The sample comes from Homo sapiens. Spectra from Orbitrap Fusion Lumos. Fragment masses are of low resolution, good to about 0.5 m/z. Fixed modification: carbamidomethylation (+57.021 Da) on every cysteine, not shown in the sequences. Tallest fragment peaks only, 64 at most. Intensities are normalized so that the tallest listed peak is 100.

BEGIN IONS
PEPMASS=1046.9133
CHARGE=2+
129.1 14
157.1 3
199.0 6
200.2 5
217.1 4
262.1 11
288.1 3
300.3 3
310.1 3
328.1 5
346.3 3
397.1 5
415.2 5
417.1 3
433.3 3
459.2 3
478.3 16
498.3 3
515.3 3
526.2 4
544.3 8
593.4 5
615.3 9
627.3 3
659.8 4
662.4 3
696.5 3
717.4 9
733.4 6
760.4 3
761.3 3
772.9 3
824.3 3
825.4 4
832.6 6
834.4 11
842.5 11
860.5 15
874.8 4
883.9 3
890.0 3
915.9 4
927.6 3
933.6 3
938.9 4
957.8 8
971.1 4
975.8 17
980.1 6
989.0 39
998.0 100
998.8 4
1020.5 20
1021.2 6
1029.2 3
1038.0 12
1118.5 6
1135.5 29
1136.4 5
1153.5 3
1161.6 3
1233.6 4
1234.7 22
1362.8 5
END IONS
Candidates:
1) ESESEAKVDGETAS[+79.9663]DSESR | probable
Formula: C77H126N23O43P; Theoretical neutral mass: 2091.8117 Da; Precursor mass error: +0.1 ppm; Share of listed intensity explained: 63%; Bond coverage: 10 of 18; Taxon: Homo sapiens; Residues the ladder does not order: E1-S2, E5-V8, G10-E11, T12-A13, S16-E17, S18-R19
Peak annotations:
217.1	b2
262.1	y2
328.1	b3-H2O
346.3	b3
415.2	b4-H2O
433.3	b4
478.3	y4
544.3	b5-H2O
593.4	y5
615.3	b6-H2O
662.4	y6-H3PO4
717.4	y14-H3PO4++
760.4	y6
832.6	a8
834.4	y8-H3PO4
842.5	b8-H2O
860.5	b8
890.0	y17-H3PO4++
933.6	y18-H3PO4++
998.0	precursor-H3PO4++
1020.5	y10-H3PO4
1038.0	precursor-H2O++
1118.5	y10
1135.5	y11-H3PO4
1136.4	y11-H3PO4 isotope
1161.6	b11
1233.6	y11
1234.7	y12-H3PO4 or a12
1362.8	y13-H3PO4